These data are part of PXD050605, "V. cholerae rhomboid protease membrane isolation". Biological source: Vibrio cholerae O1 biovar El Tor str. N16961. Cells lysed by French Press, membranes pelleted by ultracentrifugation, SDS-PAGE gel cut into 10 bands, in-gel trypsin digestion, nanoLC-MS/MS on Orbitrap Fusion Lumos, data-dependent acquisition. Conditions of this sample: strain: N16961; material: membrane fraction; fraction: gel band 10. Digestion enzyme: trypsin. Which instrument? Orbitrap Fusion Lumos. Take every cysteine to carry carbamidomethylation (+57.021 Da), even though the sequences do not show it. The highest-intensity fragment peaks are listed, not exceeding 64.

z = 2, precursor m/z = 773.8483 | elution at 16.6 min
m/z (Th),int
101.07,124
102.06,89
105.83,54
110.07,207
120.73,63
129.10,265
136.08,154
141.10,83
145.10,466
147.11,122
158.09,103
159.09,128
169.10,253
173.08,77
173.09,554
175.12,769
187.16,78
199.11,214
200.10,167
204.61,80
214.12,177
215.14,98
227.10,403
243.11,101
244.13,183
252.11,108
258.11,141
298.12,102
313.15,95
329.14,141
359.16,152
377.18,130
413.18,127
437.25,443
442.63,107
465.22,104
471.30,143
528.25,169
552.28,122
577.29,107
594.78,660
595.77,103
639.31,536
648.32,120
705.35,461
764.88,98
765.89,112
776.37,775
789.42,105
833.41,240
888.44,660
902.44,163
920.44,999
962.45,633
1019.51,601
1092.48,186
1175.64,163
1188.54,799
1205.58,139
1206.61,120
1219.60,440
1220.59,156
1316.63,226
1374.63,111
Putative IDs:
- TAADPEWHSDYVR (prob. 99%)
Elemental formula: C68H95N19O23
Precursor mass error: -1.8 ppm
Matched intensity: 48%
Cleavages seen: 9 of 12
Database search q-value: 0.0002
Species: Vibrio cholerae
Stretches of unproven order: T1-A2, P5-E6, Y11-V12
Fragment annotation:
  1188.54 y_9
  776.37 y_6
  175.12 y_1
  594.78 y_9^2
  962.45 y_7
  173.09 b_2
  639.31 y_5
  145.10 a_2
  437.25 y_3
  227.10 int(PE)
  199.11 int(PE-28)
  110.07 H immonium
  244.13 b_3
  136.08 Y immonium
  359.16 b_4
  258.11 int(AAD)
  159.09 W immonium
  413.18 int(PEW)
  552.28 y_4
  158.09 y_1-17
  102.06 E immonium